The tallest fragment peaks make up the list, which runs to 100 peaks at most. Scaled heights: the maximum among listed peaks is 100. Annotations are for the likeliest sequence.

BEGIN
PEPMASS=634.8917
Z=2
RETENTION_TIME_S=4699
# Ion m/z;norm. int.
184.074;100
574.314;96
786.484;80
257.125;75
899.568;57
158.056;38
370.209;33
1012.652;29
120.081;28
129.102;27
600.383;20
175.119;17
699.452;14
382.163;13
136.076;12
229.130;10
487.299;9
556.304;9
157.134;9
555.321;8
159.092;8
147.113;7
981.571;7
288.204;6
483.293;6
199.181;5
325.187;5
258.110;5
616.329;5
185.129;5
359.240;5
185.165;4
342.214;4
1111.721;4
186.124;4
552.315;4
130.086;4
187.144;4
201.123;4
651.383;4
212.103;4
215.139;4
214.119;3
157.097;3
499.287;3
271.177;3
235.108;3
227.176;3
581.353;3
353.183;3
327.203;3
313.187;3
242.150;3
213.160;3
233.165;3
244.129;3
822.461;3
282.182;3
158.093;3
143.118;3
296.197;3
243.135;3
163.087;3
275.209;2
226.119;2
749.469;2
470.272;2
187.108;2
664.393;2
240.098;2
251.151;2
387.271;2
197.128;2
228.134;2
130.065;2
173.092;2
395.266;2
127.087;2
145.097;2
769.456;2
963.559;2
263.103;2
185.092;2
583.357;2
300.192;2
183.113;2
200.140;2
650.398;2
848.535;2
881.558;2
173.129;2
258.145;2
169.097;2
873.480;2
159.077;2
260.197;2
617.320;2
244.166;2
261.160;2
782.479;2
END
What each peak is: {"int. AI-CO": 157.134, "b1": 158.056, "y1-NH3": 158.093, "int. SV-H2O": 169.097, "int. IS-CO": 173.129, "y1": 175.119, "int. IS-H2O": 183.113, "int. AI": 185.129, "int. VL-CO": 185.165, "int. SV": 187.108, "int. LI-CO": 199.181, "int. IS": 201.123, "int. VL": 213.160, "int. LI": 227.176, "a2": 229.130, "b2-NH3": 240.098, "int. LQ": 242.150, "b2": 257.125, "y2-NH3": 271.177, "int. ISV-H2O": 282.182, "y2": 288.204, "int. ISV": 300.192, "int. LQA": 313.187, "a3": 342.214, "b3-NH3": 353.183, "y3": 359.240, "b3": 370.209, "y4-NH3": 470.272, "b4": 483.293, "y4": 487.299, "b5-H2O": 552.315, "y5-NH3": 583.357, "y5": 600.383, "b6-H2O": 651.383, "y6": 699.452, "y7-NH3": 769.456, "b7": 782.479, "y7": 786.484, "y8-H2O": 881.558, "y8": 899.568, "b9-H2O": 963.559, "b9": 981.571, "y9": 1012.652, "y10": 1111.721}
Candidates, best first:
  (+43.01)-NVLISVLQAIR (confidence 0.99)
Mods: carbamylation on the N-terminus | Chemical formula: C56H101N17O16 | Cleavages seen: 10 of 10 | Source protein: Cytoplasmic FMR1-interacting protein 2 (CYFIP2, Q96F07) | Protein positions: 504-514

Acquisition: Taxon: Homo sapiens. Recorded for this sample: clinical group: histologically normal; time: adult; material: natural killer cells; extract: basic reversed-phase peptide fractionation; method: basic reversed-phase fractionation, LTQ Orbitrap Elite; fraction: 16. Enzyme used for proteolysis: trypsin. Fragment ions were generated by HCD.